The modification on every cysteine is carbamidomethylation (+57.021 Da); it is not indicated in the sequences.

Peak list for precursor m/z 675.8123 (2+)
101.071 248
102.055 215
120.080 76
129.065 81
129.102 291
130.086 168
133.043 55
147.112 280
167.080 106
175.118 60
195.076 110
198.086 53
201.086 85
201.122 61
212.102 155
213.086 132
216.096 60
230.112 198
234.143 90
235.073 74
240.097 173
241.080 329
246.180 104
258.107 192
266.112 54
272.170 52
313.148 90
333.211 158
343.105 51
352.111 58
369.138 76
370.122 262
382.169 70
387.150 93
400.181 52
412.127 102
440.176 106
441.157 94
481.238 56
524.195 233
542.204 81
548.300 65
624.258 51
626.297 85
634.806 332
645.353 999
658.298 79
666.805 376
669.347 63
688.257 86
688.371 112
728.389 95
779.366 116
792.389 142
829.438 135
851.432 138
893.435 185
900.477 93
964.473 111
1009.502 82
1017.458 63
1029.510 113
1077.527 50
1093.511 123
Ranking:
* QEEATM(ox)PSQSVK (0.99)
Formula: C54H91N15O23S
Explained intensity: 68%
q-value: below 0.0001
Source protein: EH domain-containing protein 1 (EHD1, A0A671WGY5)
Species: Sparus aurata
Residues the ladder does not order: Q1-E2, S8-Q9
Ions assigned:
101.071 248 a1
102.055 215 immonium E
120.080 76 unknown
129.065 81 unknown
129.102 291 y1-H2O
130.086 168 y1-NH3
133.043 55 unknown
147.112 280 y1
167.080 106 unknown
175.118 60 unknown
195.076 110 unknown
198.086 53 internal SQ-H2O
201.086 85 internal EA
201.122 61 unknown
212.102 155 unknown
213.086 132 unknown
216.096 60 internal SQ
230.112 198 a2
234.143 90 unknown
235.073 74 unknown
240.097 173 b2-H2O
241.080 329 b2-NH3
246.180 104 y2
258.107 192 b2
266.112 54 unknown
272.170 52 unknown
313.148 90 internal PSQ
333.211 158 y3
343.105 51 unknown
352.111 58 unknown
369.138 76 b3-H2O
370.122 262 b3-NH3
382.169 70 unknown
387.150 93 b3
400.181 52 internal PSQS
412.127 102 unknown
440.176 106 b4-H2O
441.157 94 b4-NH3
481.238 56 unknown
524.195 233 unknown
542.204 81 b5-NH3
548.300 65 y5
624.258 51 unknown
626.297 85 unknown
634.806 332 unknown
645.353 999 y6
658.298 79 unknown
666.805 376 prec-H2O++
669.347 63 unknown
688.257 86 b6-H2O
688.371 112 unknown
728.389 95 y7-CH4SO
779.366 116 unknown
792.389 142 y7
829.438 135 y8-CH4SO
851.432 138 unknown
893.435 185 y8
900.477 93 y9-CH4SO
964.473 111 y9
1009.502 82 unknown
1017.458 63 unknown
1029.510 113 y10-CH4SO
1077.527 50 unknown
1093.511 123 y10

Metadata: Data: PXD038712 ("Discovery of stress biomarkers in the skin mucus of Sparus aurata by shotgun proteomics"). Origin (species): Sparus aurata. Recorded for this sample: material: skin mucus; treatment: hypoxia. Digestion enzyme: trypsin. Analysis was carried out on Q Exactive.